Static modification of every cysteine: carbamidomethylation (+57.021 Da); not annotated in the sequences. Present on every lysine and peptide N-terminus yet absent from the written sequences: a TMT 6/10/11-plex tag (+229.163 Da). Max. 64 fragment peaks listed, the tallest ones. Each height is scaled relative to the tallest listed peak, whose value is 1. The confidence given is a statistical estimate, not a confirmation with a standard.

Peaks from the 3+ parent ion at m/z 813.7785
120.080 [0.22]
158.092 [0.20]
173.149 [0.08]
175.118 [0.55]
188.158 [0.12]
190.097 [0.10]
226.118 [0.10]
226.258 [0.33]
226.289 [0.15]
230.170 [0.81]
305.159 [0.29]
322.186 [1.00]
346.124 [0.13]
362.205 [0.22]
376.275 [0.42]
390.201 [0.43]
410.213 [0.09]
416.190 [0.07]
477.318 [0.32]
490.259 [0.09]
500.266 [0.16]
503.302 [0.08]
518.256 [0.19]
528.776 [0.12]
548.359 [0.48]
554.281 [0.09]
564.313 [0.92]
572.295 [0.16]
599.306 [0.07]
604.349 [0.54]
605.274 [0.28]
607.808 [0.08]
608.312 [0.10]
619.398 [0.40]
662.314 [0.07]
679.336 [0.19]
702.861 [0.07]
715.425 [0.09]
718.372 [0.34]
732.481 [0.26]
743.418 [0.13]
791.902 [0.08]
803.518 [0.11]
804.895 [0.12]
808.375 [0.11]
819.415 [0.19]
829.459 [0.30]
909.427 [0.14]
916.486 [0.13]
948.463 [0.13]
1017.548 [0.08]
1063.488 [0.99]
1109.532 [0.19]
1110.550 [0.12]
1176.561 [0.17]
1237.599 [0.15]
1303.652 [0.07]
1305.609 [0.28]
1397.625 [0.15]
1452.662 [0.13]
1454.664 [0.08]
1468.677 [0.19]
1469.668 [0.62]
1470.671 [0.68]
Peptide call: SVSTPQSTGSAATMTALAATK (prob. 99%)
Modifications: only the fixed ones
Molecular formula: C97[13C]8H181N25[15N]2O36S
Precursor mass error: +1.8 ppm
Explained intensity: 25%
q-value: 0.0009
Stretches of unproven order: S1-S3, P5-Q6, G9-A12, T13-T15
Ions assigned: whole tag 230.170, y(1) 376.275, y(2) 477.318, b(3) 503.302, y(3) 548.359, b(4) 604.349, y(4) 619.398, y(5) 732.481, y(6) 803.518, b(6) 829.459, b(7) 916.486, b(8) 1017.548, b(12) 1303.652

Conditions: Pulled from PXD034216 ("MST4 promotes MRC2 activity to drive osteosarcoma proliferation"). This one is from Homo sapiens. Recorded for this sample: strain: SaOS-2; material: osteosarcoma cells; tmt mix: MST4 overexpression and empty vector control, three replicates each. Digestion protease: trypsin. Fragmentation was carried out by HCD, with Orbitrap Fusion as the instrument.